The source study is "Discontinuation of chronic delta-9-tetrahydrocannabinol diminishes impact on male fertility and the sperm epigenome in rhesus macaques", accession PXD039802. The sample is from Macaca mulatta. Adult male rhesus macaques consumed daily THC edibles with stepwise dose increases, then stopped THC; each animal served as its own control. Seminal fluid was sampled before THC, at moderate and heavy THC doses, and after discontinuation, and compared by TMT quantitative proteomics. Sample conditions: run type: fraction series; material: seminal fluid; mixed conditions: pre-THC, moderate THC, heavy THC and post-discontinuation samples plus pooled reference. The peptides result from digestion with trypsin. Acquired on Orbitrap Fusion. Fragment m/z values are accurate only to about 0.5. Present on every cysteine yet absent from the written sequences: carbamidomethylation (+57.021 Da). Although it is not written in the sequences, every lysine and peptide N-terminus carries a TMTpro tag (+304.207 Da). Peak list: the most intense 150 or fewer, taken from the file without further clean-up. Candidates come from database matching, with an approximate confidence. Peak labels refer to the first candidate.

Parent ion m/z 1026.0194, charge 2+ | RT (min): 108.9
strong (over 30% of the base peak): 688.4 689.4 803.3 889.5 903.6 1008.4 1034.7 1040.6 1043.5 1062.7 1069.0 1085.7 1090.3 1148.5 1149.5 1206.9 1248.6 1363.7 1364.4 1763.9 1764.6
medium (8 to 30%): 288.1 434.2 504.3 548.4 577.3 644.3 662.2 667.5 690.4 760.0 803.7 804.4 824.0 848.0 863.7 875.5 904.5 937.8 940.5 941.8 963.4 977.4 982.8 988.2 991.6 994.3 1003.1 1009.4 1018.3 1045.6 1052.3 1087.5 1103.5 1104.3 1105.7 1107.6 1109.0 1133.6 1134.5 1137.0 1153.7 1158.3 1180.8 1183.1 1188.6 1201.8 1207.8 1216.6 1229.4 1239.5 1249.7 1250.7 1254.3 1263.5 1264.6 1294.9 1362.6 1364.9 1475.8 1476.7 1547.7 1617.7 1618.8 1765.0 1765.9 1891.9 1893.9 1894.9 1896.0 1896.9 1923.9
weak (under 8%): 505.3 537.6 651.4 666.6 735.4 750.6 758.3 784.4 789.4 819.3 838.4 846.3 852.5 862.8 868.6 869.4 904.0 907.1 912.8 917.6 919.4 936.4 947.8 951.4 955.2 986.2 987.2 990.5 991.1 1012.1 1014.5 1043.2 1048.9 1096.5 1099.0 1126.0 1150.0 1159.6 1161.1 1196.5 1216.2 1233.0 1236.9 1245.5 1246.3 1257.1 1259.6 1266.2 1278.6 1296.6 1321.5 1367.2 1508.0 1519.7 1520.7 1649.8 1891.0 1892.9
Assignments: y6 at 688.4 | y7 +D at 803.3 | y10 +MVN(deam) at 1148.5 | y11 +D at 1263.5 | y12 +V at 1362.6 | y13 +L at 1475.8 | y15 +AA at 1617.7 | b1 +E at 434.2 | b2 +A at 505.3 | b6 at 903.6 | b7 +M at 1034.7 | b8 +V at 1133.6 | b9 +N(deam) at 1248.6 | b10 +D at 1363.7 | b12 +GV at 1519.7 | b14 +ED at 1763.9 | y11-H2O at 1245.5 | a3 at 548.4 | a6 at 875.5 | b8 isotope at 1134.5 | y10 isotope at 1149.5 | b9 isotope at 1249.7 | y13 isotope at 1476.7 | b12 isotope at 1520.7
Interpretation: EAALVDMVN(deam)DGVEDLR
How sure: 0.98
Modified residues: deamidation on N9 | Calculated monoisotopic mass: 2050.0213 Da | Precursor error: +1.4 ppm | Cleavages seen: 12 of 15 | Neutral mass: 2050.024 Da | Order taken from the database: G11-V12, E13-D14, L15-R16